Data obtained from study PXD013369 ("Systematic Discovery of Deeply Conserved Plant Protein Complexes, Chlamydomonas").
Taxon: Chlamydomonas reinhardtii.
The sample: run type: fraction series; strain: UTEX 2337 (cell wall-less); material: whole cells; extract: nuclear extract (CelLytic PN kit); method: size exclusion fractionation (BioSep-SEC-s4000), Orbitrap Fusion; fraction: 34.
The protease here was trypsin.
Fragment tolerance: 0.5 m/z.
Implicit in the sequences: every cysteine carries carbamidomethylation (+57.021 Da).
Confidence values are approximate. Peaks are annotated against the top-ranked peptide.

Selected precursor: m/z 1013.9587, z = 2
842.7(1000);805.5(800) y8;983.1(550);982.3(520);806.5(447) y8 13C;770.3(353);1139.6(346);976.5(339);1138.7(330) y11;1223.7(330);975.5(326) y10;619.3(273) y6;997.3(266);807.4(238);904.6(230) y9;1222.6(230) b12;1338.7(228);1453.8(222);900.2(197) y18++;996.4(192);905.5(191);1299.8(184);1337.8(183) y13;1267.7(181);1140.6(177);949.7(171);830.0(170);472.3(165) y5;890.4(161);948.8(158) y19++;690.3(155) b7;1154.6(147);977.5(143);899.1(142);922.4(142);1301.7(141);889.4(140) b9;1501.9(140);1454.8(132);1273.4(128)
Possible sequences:
* MPSTSADAQYAVSVM[Oxidation]GPNGK - 90%
Molecular formula: C84H135N23O31S2; Monoisotopic mass: 2025.9136 Da; Precursor mass error: -5.3 ppm; Intensity explained: 34%; Bond coverage: 9 of 19; Stretches of unproven order: S3-D7, A8-Q9, S13-V14, G16-K20